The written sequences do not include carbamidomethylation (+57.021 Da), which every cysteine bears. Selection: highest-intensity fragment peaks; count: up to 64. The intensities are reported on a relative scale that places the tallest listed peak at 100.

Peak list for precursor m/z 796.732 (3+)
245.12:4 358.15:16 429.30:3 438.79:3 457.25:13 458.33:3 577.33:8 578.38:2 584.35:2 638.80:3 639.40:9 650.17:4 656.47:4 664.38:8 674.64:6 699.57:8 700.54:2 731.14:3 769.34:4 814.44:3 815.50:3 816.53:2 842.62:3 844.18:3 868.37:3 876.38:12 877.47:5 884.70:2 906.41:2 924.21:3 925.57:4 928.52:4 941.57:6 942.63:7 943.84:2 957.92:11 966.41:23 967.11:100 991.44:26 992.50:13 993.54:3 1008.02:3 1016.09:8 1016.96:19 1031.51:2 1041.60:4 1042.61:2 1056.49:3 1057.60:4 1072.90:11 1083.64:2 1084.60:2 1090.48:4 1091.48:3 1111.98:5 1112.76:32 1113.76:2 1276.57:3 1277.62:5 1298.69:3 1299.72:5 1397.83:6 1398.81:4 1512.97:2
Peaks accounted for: 577.33: y5, 664.38: y6, 876.38: y8, 438.79: y8(2+), 991.44: y9, 1090.48: y10, 1276.57: y11, 638.80: y11(2+), 731.14: y13(2+), 966.41: y17(2+), 1016.09: y18(2+), 1072.90: y19(2+), 245.12: b2, 358.15: b3, 457.25: b4, 814.44: b7, 928.52: b8, 1041.60: b9, 1298.69: b11, 1397.83: b12, 699.57: b12(2+), 1083.64: b19(2+), 429.30: a4, 957.92: y17-NH3(2+) or y17-H2O(2+), 458.33: b4+i, 578.38: y5+i, 877.47: y8+i, 992.50: y9+i, 1042.61: b9+i, 1091.48: y10+i, 1398.81: b12+i
Ranking:
- DEIVPLFNIAWVDPDSPEKGF (confidence 0.99)
Modifications: none
Chemical formula: C112H162N24O34
Protein: Acetyl-CoA carboxylase (cut6, P78820)
Residues: 1674-1694
Order taken from the database: D1-E2, P5-F7, P14-D15, P17-K19, G20-F21

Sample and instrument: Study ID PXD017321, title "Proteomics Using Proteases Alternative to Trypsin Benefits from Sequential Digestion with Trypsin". The sample was sourced from Schizosaccharomyces pombe OY26. Sample conditions: strain: oy26; material: whole cell lysate; extract: in-gel digest with AspN. The digesting enzyme was Asp-N. Measured on LTQ Orbitrap Elite (CID). Fragment tolerance: 0.5 m/z.